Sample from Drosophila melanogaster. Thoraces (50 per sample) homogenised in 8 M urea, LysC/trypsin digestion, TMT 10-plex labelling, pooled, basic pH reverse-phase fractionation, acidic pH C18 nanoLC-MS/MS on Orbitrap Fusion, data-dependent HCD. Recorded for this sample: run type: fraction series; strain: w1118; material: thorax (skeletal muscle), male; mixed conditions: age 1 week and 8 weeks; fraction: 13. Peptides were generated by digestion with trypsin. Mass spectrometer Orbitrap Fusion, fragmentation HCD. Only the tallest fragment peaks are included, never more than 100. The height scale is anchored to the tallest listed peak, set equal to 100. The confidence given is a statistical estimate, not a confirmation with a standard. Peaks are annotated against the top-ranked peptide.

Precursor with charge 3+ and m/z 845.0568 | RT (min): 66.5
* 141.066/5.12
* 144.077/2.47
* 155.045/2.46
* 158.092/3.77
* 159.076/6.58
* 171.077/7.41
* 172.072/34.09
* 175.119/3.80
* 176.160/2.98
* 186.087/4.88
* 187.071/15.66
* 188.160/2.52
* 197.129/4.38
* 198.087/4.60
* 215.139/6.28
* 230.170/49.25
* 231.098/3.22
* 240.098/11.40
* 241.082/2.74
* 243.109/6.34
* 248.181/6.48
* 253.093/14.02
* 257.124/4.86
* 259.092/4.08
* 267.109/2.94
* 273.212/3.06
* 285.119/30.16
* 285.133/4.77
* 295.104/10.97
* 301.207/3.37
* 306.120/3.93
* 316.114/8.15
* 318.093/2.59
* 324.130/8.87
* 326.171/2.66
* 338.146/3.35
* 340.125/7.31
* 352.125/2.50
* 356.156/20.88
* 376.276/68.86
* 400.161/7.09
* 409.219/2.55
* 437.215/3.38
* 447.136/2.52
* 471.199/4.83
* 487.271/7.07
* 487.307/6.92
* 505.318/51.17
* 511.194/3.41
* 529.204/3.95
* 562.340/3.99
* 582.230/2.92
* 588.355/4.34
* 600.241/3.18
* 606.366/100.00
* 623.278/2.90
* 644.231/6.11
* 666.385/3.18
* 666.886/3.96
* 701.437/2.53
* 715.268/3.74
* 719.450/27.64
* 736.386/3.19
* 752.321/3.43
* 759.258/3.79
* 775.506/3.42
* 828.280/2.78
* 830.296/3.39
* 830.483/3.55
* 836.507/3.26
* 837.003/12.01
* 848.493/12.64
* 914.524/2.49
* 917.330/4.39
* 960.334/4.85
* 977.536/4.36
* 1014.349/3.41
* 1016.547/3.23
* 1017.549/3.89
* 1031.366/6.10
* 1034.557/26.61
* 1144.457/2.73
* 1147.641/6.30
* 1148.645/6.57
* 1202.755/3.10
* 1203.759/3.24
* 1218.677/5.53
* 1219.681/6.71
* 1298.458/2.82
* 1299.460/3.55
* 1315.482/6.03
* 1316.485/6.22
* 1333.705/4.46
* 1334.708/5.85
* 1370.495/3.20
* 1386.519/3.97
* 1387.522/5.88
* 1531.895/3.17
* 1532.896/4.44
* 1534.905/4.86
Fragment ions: y3 606.366 | y1 376.276 | y2 505.318 | intact tag 230.170 | internal GN 172.072 | b3 285.119 | y4 719.450 | y7 1034.557 | b4 356.156 | internal DA 187.071 | internal HD 253.093 | y5 848.493 | internal HDA 324.130 | internal GEE 316.114 | b2 171.077 | internal FHD 400.161 | y2-H2O 487.307 | y9 iso1 1219.681 | internal DA-CO 159.076 | y8 iso1 1148.645 | internal GNA 243.109 | y8 1147.641 | internal IT 215.139 | b12 iso1 1316.485 | b12 1315.482 | b13 iso1 1387.522 | y10 iso1 1334.708 | y9 1218.677 | internal NA 186.087 | a3 257.124 | internal FHDA 471.199 | internal FH 285.133 | y10 1333.705 | internal IT-H2O 197.129 | y6 977.536 | y3-H2O 588.355 | internal EE 259.092 | b13 1386.519 | internal DEFH 529.204 | y7-H2O iso1 1017.549 | internal NA-CO 158.092 | y5-H2O 830.483 | b12-NH3 iso1 1299.460 | internal HDAI 437.215 | b4-H2O 338.146 | y7-H2O 1016.547 | internal TE 231.098 | b3-H2O 267.109 | b12-NH3 1298.458 | internal EE-H2O 241.082 | internal SDD 318.093 | y4-H2O 701.437 | internal SDDE 447.136 | internal GN-CO 144.077
Candidates, best first:
  (ac)-AGNANSDDEFHDAIGEEITEK(tmt): near certain, 99%
Modified residues: acetylation on the N-terminus and a TMT 6/10/11-plex tag on K21; Chemical formula: C103[13C]4H162N27[15N]O43; Bonds covered: 13 of 20; Protein: Tetratricopeptide repeat protein 1 (Ttc1, Q9VEV3); Residues: 2-22; Neutral mass: 2532.149 Da; Residues whose order the peaks leave open: A1-G2, N5-H11